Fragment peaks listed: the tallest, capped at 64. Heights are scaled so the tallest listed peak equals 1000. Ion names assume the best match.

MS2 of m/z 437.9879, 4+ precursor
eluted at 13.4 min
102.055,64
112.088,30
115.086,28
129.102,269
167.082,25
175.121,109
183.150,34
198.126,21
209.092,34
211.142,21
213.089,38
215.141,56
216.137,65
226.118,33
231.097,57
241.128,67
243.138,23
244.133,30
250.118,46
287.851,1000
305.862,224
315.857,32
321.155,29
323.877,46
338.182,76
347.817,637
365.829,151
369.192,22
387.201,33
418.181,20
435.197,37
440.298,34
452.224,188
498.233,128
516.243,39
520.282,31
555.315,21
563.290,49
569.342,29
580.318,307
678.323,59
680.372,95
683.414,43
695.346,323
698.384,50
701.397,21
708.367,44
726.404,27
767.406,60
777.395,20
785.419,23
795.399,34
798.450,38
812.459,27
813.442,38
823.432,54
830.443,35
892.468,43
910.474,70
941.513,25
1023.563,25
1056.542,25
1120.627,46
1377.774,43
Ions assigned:
y1: 175.121
y2: 338.182
y3: 452.224
y4: 580.318
y5: 695.346
y6: 823.432
y7: 910.474
y8: 1023.563
y9: 1120.627
y11: 1377.774
b2: 243.138
y2-17: 321.155
y3-17: 435.197
y4-17: 563.290
y5-17: 678.323
y7-18: 892.468
y11-18^2: 680.372
b6-18: 708.367
a2: 215.141
internal ETR: 387.201
internal EETR: 516.243
immonium E: 102.055
immonium R-17: 112.088
Leading candidate: IEETRPLSKDKNYR
Estimated confidence: 0.99
PTMs: none
Mass error: +0.5 ppm
Share of listed intensity explained: 34%
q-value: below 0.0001
Source protein: Small ribosomal subunit protein uS17 (rpsQ, Q8NSZ7)
Taxon: Corynebacterium glutamicum
Precursor neutral mass: 1747.922 Da
Order taken from the database: I1-E2, T4-R5

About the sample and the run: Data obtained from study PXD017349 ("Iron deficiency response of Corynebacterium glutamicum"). The sample derives from Corynebacterium glutamicum ATCC 13032. Conditions of this sample: strain: ATCC 13032; genotype: wild type; material: cells; medium: glucose minimal medium; time: late exponential phase; treatment: regular iron; dose: 36 µM iron. Protease for the digest: trypsin. Run on TripleTOF 6600.